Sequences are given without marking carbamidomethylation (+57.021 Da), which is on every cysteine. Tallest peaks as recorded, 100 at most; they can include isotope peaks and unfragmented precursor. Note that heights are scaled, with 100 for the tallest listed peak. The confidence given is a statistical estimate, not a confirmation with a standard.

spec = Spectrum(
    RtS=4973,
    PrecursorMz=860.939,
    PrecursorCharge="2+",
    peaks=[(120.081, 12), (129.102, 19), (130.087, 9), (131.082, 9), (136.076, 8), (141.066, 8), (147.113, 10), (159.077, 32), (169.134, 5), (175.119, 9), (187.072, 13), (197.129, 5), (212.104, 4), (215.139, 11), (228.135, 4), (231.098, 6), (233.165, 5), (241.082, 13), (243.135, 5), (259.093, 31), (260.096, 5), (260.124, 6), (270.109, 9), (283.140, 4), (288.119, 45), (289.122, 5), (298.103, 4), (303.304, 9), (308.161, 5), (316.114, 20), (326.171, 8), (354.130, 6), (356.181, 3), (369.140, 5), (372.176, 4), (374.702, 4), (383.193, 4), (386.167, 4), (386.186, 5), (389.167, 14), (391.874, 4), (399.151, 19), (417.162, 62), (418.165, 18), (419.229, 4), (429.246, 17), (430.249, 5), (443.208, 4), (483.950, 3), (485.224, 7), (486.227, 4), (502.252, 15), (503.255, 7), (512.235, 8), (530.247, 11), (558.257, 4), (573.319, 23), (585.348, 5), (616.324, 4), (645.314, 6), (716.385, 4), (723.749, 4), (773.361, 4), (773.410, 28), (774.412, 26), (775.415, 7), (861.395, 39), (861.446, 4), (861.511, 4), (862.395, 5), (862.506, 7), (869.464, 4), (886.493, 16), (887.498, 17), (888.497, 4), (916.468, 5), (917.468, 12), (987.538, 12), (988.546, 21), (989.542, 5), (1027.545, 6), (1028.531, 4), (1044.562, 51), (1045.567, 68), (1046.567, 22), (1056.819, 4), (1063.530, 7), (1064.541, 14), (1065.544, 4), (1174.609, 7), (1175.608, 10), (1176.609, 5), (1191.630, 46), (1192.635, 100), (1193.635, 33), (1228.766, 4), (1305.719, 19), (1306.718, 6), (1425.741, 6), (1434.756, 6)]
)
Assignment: TGEEIFGTIGMRPNAK
Est. probability: 0.99
Formula: C74H121N21O24S
Theoretical neutral mass: 1719.8614 Da
Species: Mus musculus
Residues the ladder does not order: T1-G2, P13-A15
Fragment ions:
immonium F: 120.081
y1-H2O: 129.102
y1-NH3: 130.087
a2: 131.082
b2-H2O: 141.066
y1: 147.113
b2: 159.077
a3: 260.124
b3-H2O: 270.109
int(PNA): 283.140
b3: 288.119
b3+i: 289.122
int(GEE-H2O): 298.103
int(GEE): 316.114
int(EEI): 372.176
a4: 389.167
b4-H2O: 399.151
b4: 417.162
b4+i: 418.165
int(IFGT): 419.229
y4: 429.246
y4+i: 430.249
a5: 502.252
a5+i: 503.255
b5-H2O: 512.235
b5: 530.247
y5: 585.348
y6: 716.385
y7: 773.410
y7+i: 774.412
y7+2i: 775.415
y8-NH3: 869.464
y8: 886.493
y8+i: 887.498
y8+2i: 888.497
y9: 987.538
y10-NH3: 1027.545
y10: 1044.562
y11-NH3: 1174.609
y11-NH3+i: 1175.608
y11-NH3+2i: 1176.609
y11: 1191.630

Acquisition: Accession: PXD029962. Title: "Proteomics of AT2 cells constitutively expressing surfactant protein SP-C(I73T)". Species sampled: Mus musculus. Sample details: strain: C57BL/6J; material: isolated lung alveolar type 2 cells; genotype: Sftpc I73T knock-in with Emc3 deletion in AT2 cells (I73T/CreERT;Emc3 flox/flox). Proteolysis was carried out with trypsin. Fragmentation by HCD; spectra measured on Q Exactive HF.